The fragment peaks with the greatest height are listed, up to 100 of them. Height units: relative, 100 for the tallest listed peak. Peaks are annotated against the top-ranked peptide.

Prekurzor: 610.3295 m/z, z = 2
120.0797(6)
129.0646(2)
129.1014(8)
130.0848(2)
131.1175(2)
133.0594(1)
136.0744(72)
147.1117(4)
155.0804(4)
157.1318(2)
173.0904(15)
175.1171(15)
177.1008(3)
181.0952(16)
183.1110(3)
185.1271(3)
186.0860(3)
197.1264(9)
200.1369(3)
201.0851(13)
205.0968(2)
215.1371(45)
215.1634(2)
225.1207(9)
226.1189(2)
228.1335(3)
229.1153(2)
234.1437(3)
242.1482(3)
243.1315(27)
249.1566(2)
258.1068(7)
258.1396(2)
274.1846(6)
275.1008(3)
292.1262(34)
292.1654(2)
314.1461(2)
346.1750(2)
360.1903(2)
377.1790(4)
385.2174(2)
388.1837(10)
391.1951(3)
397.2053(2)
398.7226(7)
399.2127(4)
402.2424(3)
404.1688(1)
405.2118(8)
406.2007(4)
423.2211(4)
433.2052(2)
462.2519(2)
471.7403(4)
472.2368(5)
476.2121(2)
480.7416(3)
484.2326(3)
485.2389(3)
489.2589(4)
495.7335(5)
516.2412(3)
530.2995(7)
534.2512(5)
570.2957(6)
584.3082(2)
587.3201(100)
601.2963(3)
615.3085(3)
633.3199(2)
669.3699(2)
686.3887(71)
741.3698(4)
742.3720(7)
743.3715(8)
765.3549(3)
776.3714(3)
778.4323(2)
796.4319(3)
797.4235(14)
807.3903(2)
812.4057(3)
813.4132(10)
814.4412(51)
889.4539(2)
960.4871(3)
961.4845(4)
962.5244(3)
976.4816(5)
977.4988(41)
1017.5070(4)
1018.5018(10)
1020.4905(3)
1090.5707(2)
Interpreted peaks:
136.0744: immonium Y
175.1171: y1
186.0860: internal GQ
200.1369: internal QV-CO
215.1371: a2
225.1207: b2-H2O
228.1335: internal QV
243.1315: b2
274.1846: y2
292.1262: internal YQ
385.2174: y3-NH3
388.1837: b3-H2O
391.1951: internal YQV
399.2127: y7-NH3^2+
402.2424: y3
405.2118: internal LYQ
480.7416: y8-NH3^2+
489.2589: y8^2+
516.2412: b4-H2O
530.2995: y4
534.2512: b4
570.2957: y5-NH3
587.3201: y5
615.3085: b5-H2O
633.3199: b5
686.3887: y6
797.4235: y7-NH3
814.4412: y7
960.4871: y8-NH3
961.4845: y8-NH3 isotope
977.4988: y8
Peptide matches:
1) ELYQVGQQVR (90%)
Chemical formula: C53H86N16O17
Theoretical neutral mass: 1218.6357 Da
Share of listed intensity explained: 69%
Cleavages seen: 8 of 9
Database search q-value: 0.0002
Precursor neutral mass: 1218.644 Da
Apparently also in the isolation window: AEGFAGTVSYSK (2+), giving y1 147.1117, b2 201.0851, y2 234.1437, b3 258.1068, y3 397.2053, b5 476.2121, y4 484.2326, y7 741.3698, y8 812.4057

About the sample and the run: The protease used was trypsin. Instrument: Orbitrap Exploris 480 (fragmentation by HCD).